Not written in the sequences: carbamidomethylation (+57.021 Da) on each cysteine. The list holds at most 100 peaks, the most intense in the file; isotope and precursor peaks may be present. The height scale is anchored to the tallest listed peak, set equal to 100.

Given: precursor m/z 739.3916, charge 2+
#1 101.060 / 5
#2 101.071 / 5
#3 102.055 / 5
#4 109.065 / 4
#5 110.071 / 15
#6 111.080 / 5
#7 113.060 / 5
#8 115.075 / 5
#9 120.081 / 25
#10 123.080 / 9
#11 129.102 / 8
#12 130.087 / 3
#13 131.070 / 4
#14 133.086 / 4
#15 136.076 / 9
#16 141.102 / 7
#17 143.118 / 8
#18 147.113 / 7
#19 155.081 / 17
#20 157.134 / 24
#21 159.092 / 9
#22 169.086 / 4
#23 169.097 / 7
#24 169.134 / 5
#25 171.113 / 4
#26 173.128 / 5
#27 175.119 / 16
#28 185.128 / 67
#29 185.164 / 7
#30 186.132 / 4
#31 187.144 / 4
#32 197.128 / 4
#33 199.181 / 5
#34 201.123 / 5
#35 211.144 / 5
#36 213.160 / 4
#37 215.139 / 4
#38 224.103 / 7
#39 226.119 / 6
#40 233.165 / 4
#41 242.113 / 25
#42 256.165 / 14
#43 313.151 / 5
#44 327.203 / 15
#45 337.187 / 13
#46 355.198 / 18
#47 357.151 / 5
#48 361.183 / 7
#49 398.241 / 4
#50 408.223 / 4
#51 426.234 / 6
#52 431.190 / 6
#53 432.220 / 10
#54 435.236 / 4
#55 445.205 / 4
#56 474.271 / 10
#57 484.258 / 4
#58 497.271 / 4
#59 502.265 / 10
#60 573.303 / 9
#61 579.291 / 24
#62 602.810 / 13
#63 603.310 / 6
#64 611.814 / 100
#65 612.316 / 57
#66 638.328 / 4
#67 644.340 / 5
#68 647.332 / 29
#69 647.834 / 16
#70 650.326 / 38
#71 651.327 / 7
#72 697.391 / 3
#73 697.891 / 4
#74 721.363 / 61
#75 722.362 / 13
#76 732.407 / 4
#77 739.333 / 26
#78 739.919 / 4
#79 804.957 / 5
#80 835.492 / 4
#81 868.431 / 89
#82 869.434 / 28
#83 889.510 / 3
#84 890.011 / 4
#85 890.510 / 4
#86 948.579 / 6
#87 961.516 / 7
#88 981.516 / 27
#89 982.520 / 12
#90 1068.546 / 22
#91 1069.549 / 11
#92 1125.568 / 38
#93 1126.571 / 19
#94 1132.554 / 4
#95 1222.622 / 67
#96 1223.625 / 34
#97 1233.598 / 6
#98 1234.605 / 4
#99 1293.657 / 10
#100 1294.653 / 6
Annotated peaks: y1 (175.12), y3 (361.18), y4 (432.22), y5 (579.29), y6 (650.33), y7 (721.36), y8 (868.43), y9 (981.52), y10 (1068.55), y11 (1125.57), y12 (1222.62), y12 2+ (611.81), y13 (1293.66), y13 2+ (647.33), b2 (185.13), b3 (256.17), b6 (497.27), y12-H2O 2+ (602.81), y13-H2O 2+ (638.33), a2 (157.13), int. AP-CO (141.10), int. PG (155.08), int. AP (169.10), int. SL-CO (173.13), int. SL (201.12), int. PGS-H2O (224.10), int. APG (226.12), int. PGS (242.11), int. APGS (313.15), int. PGSL (355.20), int. PGSLF (502.27), int. PGSLFA (573.30), imm(E) (102.06), imm(F) (120.08), b2 M+1 (186.13), y12-H2O 2+ M+1 (603.31), y12 2+ M+1 (612.32), y13 2+ M+1 (647.83), y6 M+1 (651.33), y7 M+1 (722.36), y8 M+1 (869.43), y9 M+1 (982.52), y10 M+1 (1069.55), y11 M+1 (1126.57), y12 M+1 (1223.63), y13 M+1 (1294.65)
Leading candidate: LAAPGSLFAAFAGER 99%
Theoretical neutral mass: 1476.7725 Da; Precursor error: -2.6 ppm; Share of listed intensity explained: 76%; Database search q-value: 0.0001

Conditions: Digest: trypsin. Run on Orbitrap Exploris 480, fragmented with HCD.